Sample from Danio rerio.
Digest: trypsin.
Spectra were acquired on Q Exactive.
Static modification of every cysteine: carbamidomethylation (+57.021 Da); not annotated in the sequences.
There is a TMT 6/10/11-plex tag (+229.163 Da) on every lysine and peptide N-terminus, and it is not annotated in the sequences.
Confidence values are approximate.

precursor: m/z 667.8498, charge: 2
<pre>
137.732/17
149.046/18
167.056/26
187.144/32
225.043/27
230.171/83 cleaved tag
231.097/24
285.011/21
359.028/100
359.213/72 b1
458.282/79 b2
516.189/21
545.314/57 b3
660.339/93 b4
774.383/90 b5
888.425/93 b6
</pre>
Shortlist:
1. EVSDNNLTLT | 99%
Formula: C53[13C]4H96N13[15N]O22
Monoisotopic mass: 1333.6928 Da
Matched intensity: 67%
Bonds covered: 6 of 9
Protein match: Fatty acid-binding protein 3, muscle and heart (fabp3, Q8UVG7)
Species: Danio rerio
Precursor neutral mass: 1333.685 Da